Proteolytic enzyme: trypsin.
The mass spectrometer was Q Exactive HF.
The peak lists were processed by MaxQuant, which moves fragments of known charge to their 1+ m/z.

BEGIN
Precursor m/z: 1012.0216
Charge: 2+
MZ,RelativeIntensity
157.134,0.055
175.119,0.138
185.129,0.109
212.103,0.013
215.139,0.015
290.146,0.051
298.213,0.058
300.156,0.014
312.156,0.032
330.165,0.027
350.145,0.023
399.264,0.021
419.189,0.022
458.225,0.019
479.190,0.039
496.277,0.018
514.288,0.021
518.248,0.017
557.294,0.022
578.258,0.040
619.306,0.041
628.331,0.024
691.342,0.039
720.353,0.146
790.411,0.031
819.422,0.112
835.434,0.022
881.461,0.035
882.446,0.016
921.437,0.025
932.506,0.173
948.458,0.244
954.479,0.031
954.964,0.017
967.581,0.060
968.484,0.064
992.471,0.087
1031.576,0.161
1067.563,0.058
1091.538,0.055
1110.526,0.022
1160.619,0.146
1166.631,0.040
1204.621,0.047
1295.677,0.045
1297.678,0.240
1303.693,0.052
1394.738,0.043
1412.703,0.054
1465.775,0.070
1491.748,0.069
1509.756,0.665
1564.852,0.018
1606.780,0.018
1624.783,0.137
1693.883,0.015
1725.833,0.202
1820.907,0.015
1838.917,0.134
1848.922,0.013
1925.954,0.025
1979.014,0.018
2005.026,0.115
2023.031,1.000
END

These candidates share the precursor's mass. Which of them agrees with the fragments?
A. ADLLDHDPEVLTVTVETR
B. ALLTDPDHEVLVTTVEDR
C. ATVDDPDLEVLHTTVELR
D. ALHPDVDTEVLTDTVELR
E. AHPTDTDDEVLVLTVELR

Best fit: B

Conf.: confident
Peak assignments: 157.134: a2, 175.119: y1, 185.129: b2, 215.139: internal LT, 290.146: y2, 298.213: b3, 312.156: internal LTD-H2O, 330.165: internal LTD, 350.145: internal PDH, 399.264: b4, 419.189: y3, 479.190: internal PDHE, 496.277: b5-H2O, 514.288: b5, 578.258: internal PDHEV, 619.306: y5, 691.342: internal PDHEVL, 720.353: y6, 819.422: y7, 932.506: y8, 992.471: b9, 1031.576: y9, 1091.538: b10, 1160.619: y10, 1204.621: b11, 1297.678: y11, 1303.693: b12, 1412.703: y12, 1491.748: y13-H2O, 1509.756: y13, 1606.780: y14-H2O, 1624.783: y14, 1725.833: y15, 1820.907: y16-H2O, 1838.917: y16, 1848.922: b17, 2023.031: p